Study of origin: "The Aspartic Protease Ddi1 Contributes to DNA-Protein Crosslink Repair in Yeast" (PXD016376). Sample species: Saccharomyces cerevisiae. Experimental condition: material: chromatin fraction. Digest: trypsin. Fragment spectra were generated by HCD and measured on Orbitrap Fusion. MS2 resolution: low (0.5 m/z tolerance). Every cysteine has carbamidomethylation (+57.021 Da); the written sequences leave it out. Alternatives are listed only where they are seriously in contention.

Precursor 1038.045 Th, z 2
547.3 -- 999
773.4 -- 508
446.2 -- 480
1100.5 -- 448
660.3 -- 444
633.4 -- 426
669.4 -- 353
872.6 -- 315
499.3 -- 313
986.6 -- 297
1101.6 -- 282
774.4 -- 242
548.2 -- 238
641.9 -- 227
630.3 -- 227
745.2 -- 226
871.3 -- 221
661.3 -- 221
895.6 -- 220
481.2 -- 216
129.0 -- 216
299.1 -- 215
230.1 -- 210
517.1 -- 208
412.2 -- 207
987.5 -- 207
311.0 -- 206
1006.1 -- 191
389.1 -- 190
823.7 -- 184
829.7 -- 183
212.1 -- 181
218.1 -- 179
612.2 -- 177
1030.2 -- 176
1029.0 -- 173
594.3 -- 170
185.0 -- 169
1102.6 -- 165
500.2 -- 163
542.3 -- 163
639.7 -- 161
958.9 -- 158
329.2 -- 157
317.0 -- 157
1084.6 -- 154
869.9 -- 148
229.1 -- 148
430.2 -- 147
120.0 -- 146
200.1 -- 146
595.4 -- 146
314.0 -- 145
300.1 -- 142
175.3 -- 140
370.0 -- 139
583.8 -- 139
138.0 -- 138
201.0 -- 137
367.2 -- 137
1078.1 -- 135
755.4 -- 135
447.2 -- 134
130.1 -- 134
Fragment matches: 129.0 [y1-H2O+]; 200.1 [y2-H2O+]; 218.1 [y2+]; 311.0 [b3-H2O+]; 329.2 [b3+]; 389.1 [y4+]; 412.2 [b4-H2O+]; 430.2 [b4+]; 446.2 [y5+]; 447.2 [y5+ isotope]; 499.3 [b5-H2O+]; 547.3 [y6+]; 548.2 [y6+ isotope]; 630.3 [b6+]; 660.3 [y7+]; 661.3 [y7+ isotope]; 745.2 [b7+]; 755.4 [y8-H2O+]; 773.4 [y8+]; 774.4 [y8+ isotope]; 872.6 [y9+]; 986.6 [y10+]; 987.5 [y10+ isotope]; 1029.0 [p-H2O++]; 1100.5 [y11+]; 1101.6 [y11+ isotope]
ID: LSQTSIDMVNNVLITGGNAK
Confidence in the match: 99%
PTMs: none; Chemical formula: C87H151N25O31S; Cleavages seen: 13 of 19; From protein: Actin-related protein 5 (ARP5, P53946); Species: Saccharomyces cerevisiae; Residues whose order the peaks leave open: L1-Q3, S5-I6, M8-V9, G17-N18, A19-K20